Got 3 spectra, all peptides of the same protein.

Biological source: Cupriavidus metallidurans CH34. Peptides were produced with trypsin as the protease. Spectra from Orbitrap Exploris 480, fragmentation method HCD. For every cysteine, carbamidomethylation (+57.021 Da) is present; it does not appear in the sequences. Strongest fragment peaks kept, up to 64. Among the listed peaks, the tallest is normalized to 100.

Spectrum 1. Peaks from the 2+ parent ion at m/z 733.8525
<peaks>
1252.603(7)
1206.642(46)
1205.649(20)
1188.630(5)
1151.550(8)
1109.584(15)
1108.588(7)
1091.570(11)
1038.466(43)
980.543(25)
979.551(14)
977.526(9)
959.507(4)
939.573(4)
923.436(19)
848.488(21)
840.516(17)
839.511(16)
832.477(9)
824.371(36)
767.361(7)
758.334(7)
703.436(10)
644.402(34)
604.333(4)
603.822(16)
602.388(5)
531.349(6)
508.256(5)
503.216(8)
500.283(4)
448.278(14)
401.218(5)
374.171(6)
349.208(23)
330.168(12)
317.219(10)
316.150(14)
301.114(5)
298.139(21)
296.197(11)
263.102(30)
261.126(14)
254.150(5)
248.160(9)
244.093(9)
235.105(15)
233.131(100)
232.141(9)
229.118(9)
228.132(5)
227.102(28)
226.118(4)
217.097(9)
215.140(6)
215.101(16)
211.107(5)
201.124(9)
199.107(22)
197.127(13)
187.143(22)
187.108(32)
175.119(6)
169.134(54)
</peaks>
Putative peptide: DVTIDVGCVFEGR - very strong
Peak labels:
  175.119 y1+
  232.141 y2+
  508.256 y4+
  767.361 y6+
  824.371 y7+
  923.436 y8+
  1038.466 y9+
  1151.550 y10+
  1252.603 y11+
  215.101 b2+
  316.150 b3+
  298.139 b3-H2O+
  187.108 a2+
  330.168 internal TID

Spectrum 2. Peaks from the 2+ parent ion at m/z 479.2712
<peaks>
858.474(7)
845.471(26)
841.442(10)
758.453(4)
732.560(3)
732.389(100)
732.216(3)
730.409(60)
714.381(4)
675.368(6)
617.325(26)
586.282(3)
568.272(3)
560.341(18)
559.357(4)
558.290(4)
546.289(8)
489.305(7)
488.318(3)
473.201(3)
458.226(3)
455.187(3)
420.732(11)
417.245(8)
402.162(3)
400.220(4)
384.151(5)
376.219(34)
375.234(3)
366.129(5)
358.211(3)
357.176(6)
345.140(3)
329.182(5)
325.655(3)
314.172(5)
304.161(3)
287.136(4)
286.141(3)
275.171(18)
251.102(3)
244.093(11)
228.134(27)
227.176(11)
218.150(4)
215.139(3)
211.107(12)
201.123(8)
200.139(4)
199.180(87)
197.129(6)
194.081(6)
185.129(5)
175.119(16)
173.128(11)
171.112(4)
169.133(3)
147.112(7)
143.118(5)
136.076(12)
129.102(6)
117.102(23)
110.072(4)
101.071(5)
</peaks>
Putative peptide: VQLAEIER - very strong
Peak labels:
  175.119 y1+
  304.161 y2+
  417.245 y3+
  546.289 y4+
  617.325 y5+
  730.409 y6+
  858.474 y7+
  228.134 b2+
  287.136 y2-NH3+
  400.220 y3-NH3+
  841.442 y7-NH3+
  420.732 y7-H2O++
  211.107 b2-NH3+
  200.139 a2+
  314.172 internal LAE
  101.071 imm(Q)
Probable co-eluting peptide: IIGDAITGAK (2+), giving y1+ 147.112, y2+ 218.150, b2+ 227.176, y3+ 275.171, y4+ 376.219, y5+ 489.305, y6+ 560.341, y7+ 675.368, y8+ 732.389, y9+ 845.471

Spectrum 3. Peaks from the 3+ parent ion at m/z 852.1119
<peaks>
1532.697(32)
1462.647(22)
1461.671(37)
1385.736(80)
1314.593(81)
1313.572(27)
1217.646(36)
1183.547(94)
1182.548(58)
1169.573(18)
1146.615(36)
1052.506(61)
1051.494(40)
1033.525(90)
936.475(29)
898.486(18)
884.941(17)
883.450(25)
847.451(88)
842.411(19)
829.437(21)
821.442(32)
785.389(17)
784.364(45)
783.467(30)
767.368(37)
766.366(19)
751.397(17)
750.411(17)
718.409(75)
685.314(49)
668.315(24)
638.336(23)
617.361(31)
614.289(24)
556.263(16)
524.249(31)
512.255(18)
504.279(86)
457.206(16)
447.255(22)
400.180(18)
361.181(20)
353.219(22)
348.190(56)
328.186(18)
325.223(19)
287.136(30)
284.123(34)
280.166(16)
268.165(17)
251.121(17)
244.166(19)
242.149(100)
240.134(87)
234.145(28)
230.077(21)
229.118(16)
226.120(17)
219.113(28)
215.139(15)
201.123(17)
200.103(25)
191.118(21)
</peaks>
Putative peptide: AVNDGVEVVSAQPAALWETLGVNSK - very strong
Peak labels:
  234.145 y2+
  348.190 y3+
  447.255 y4+
  504.279 y5+
  617.361 y6+
  718.409 y7+
  847.451 y8+
  1033.525 y9+
  1146.615 y10+
  1217.646 y11+
  1385.736 y13+
  400.180 b4+
  457.206 b5+
  556.263 b6+
  685.314 b7+
  883.450 b9+
  1169.573 b12+
  829.437 y8-H2O+
  766.366 b8-H2O+
  240.134 internal PAA
  287.136 internal SAQ
  328.186 internal VEV
  353.219 internal PAAL

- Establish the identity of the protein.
  Bifunctional protein GlmU (glmU, Q1LS04).

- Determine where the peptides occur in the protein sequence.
  AVNDGVEVVSAQPAALWETLGVNSK (201-225), VQLAEIER (226-233), DVTIDVGCVFEGR (267-279).

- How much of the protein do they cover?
  46/454 residues (10%).